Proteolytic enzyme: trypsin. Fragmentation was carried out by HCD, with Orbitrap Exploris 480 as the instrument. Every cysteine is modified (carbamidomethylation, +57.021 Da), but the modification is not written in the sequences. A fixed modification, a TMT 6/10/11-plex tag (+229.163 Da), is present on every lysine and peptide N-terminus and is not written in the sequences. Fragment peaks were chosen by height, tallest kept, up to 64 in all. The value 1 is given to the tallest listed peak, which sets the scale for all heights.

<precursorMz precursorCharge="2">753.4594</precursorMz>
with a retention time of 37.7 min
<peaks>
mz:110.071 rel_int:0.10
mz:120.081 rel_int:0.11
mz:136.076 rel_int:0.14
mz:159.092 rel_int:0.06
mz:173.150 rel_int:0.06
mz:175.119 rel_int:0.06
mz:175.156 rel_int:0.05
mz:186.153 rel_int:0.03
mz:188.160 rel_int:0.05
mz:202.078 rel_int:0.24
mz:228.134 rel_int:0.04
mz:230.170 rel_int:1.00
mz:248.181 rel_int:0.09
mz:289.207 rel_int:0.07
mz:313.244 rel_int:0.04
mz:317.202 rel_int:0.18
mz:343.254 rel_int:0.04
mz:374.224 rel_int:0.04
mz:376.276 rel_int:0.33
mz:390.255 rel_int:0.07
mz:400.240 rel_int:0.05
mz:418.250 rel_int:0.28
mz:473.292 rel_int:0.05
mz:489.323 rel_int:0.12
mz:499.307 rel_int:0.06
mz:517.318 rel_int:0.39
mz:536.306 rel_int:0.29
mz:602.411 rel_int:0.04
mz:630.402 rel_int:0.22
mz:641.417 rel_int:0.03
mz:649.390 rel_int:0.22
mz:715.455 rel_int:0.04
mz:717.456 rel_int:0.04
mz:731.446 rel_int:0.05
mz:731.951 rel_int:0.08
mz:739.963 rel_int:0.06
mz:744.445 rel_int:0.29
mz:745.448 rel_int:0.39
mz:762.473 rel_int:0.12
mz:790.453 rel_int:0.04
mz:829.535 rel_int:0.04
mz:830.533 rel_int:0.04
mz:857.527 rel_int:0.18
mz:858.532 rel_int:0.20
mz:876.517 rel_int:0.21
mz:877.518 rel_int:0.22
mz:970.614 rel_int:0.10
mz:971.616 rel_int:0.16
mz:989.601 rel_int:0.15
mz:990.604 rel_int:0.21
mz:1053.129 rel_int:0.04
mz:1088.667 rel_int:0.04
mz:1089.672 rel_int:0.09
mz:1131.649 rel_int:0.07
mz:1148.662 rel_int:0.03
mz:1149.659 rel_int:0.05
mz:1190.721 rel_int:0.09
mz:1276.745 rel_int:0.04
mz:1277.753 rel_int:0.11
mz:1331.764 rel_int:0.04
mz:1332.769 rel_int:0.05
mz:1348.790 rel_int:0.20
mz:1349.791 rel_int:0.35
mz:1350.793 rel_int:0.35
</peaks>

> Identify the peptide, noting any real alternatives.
{"STVINLLCK": "99%"}

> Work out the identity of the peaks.
* 376.276 = y1
* 536.306 = y2
* 649.390 = y3
* 762.473 = y4
* 876.517 = y5
* 989.601 = y6
* 1088.667 = y7
* 317.202 = b1
* 418.250 = b2
* 517.318 = b3
* 630.402 = b4
* 744.445 = b5
* 857.527 = b6
* 970.614 = b7
* 745.448 = y4-NH3
* 400.240 = b2-H2O
* 499.307 = b3-H2O
* 289.207 = a1
* 390.255 = a2
* 489.323 = a3
* 602.411 = a4
* 829.535 = a6
* 228.134 = internal IN
* 230.170 = intact tag
* 830.533 = a6+i
* 877.518 = y5+i

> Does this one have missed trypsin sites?
The peptide contains none.

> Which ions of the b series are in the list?
b1, b2, b3, b4, b5, b6 and b7.